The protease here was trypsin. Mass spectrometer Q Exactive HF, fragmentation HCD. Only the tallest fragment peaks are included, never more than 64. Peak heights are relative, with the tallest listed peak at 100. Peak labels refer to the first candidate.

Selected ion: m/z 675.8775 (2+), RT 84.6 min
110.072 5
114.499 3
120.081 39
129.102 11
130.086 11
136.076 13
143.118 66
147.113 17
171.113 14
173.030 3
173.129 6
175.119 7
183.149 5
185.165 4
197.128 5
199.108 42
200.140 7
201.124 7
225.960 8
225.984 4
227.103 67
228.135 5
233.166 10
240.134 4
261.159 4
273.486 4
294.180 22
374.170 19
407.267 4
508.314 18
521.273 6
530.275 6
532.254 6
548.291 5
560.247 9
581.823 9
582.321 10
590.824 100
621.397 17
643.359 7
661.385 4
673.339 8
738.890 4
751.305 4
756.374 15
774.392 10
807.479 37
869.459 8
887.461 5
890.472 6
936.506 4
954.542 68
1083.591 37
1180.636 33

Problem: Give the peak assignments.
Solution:
147.113 → y1
294.180 → y2
407.267 → y3
508.314 → y4
621.397 → y5
807.479 → y6
954.542 → y7
1083.591 → y8
1180.636 → y9
590.824 → y9(2+)
171.113 → b2
129.102 → y1-H2O
130.086 → y1-NH3
581.823 → y9-H2O(2+)
582.321 → y9-NH3(2+)
143.118 → a2
199.108 → int PE-CO
227.103 → int PE
233.166 → int IF-CO
261.159 → int IF
374.170 → int PEF
548.291 → int FWLT
560.247 → int PEFW
673.339 → int PEFWL
120.081 → immonium F

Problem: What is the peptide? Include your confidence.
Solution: GIPEFWLTIFK (confidence 99%)

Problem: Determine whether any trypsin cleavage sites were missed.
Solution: No site was missed.

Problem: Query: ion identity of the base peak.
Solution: m/z 590.824 is due to y9(2+), that is, the last 9 residues (PEFWLTIFK), charge 2+.

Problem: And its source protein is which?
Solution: Nucleosome assembly protein 1-like 4 (F2P81_007244, A0A6A4T1N1), residues 132 to 142 (shared; other genes: 1).

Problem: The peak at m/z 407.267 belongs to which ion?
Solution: m/z 407.267 is assigned as y3, that is, the last 3 residues (IFK), charge 1+.